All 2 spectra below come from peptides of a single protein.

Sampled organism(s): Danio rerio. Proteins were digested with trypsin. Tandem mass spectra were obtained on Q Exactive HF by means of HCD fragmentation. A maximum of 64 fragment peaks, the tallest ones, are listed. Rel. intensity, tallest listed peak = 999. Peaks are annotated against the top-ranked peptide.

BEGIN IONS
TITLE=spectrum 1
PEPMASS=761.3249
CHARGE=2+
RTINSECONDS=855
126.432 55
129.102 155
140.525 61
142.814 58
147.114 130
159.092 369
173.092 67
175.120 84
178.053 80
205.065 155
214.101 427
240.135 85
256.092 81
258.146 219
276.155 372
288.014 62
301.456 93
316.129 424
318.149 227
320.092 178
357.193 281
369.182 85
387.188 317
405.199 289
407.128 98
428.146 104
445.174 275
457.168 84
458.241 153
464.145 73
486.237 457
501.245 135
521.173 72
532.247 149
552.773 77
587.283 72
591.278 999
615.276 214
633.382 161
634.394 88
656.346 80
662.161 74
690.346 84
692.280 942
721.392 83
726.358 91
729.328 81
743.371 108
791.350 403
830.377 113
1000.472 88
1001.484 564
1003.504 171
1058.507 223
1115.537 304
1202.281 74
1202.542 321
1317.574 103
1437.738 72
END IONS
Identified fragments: y1 (175.120), y4 (532.247), y5 (692.280), y6 (791.350), y8 (1001.484), y8(2+) (501.245), y9 (1058.507), y10 (1115.537), y11 (1202.542), y12 (1317.574), b2 (205.065), b3 (320.092), b4 (407.128), b5 (464.145), b6 (521.173), b9 (830.377), b3-CH4SO (256.092), b6-CH4SO (457.168), prec-CH4SO(2+) (729.328)
Call: M(+15.99)GDSGGPLVC(+57.02)ENNR
Reliability: 99%

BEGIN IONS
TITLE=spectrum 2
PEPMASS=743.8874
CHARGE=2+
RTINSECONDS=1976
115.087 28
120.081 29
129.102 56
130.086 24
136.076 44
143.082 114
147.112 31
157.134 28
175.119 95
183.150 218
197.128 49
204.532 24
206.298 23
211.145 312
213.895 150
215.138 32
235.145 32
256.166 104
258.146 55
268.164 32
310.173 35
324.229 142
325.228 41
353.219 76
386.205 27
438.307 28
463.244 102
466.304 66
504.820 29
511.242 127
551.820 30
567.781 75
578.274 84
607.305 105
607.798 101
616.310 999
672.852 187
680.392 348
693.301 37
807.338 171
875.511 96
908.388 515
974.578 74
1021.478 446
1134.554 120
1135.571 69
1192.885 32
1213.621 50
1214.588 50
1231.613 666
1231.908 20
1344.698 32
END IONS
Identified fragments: y1 (175.119), y3 (463.244), y4 (578.274), y5 (693.301), y6 (807.338), y7 (908.388), y8 (1021.478), y8(2+) (511.242), y9 (1134.554), y9(2+) (567.781), y10 (1231.613), y10(2+) (616.310), y11 (1344.698), y11(2+) (672.852), b2 (143.082), b3 (256.166), b4 (353.219), b5 (466.304), y10-NH3 (1214.588), y10-H2O(2+) (607.305), y10-NH3(2+) (607.798), a2 (115.087), a5 (438.307), int LP-CO (183.150), int LT-H2O (197.128), int LP (211.145), int LT (215.138), int LPL (324.229)
Call: AALPLLTNDDC(+57.02)KR
Reliability: 99%

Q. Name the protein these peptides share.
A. chymotrypsin (ctrb.1, Q7SX97).

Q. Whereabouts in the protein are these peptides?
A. AALPLLTNDDCKR (176-188), MGDSGGPLVCENNR (210-223).

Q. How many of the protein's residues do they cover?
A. In residues: 27 of 263, or 10%.